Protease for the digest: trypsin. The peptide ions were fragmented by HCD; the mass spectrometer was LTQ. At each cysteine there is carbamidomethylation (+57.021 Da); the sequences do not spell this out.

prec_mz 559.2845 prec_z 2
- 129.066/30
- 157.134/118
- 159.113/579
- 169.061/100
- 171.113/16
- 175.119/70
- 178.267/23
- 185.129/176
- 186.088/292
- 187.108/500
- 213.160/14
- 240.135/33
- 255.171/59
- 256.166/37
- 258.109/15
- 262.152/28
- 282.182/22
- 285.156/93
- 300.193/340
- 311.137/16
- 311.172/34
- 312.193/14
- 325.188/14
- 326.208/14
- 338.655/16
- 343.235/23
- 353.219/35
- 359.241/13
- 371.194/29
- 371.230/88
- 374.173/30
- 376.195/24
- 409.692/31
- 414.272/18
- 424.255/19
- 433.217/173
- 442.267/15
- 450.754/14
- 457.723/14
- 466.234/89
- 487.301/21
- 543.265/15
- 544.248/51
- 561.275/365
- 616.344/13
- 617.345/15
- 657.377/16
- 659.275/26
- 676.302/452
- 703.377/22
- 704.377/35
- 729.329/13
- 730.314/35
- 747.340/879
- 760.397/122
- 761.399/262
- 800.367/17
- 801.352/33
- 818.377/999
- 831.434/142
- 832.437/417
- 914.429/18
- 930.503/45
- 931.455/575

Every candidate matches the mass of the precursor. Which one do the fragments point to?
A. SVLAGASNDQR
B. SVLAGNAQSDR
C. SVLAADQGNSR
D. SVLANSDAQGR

C. Count the b and y ions that match: 10 for A, 10 for B, 17 for C and 10 for D.

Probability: 99%
Matched peaks:
- 175.119: y1 +R
- 262.152: y2 +S
- 376.195: y3 +N
- 433.217: y4 +G
- 561.275: y5 +Q
- 676.302: y6 +D
- 338.655: y6(2+)
- 747.340: y7 +A
- 374.173: y7(2+)
- 818.377: y8 +A
- 409.692: y8(2+)
- 931.455: y9 +L
- 466.234: y9(2+)
- 187.108: b2 +SV
- 300.193: b3 +L
- 371.230: b4 +A
- 442.267: b5 +A
- 543.265: y5-H2O
- 544.248: y5-NH3
- 659.275: y6-NH3
- 729.329: y7-H2O
- 730.314: y7-NH3
- 800.367: y8-H2O
- 801.352: y8-NH3
- 914.429: y9-NH3
- 457.723: y9-NH3(2+)
- 282.182: b3-H2O
- 353.219: b4-H2O
- 424.255: b5-H2O
- 159.113: a2
- 343.235: a4
- 414.272: a5
- 157.134: internal LA-CO
- 185.129: internal LA
- 213.160: internal VL
- 256.166: internal LAA
- 258.109: internal AAD
- 371.194: internal LAAD
Likely co-fragmented peptide: GQVAGSEQAIR [z=2] - b2 186.088, b3 285.156, y3 359.241, y4 487.301, y5 616.344, y6 703.377, y7 760.397, y8 831.434, y9 930.503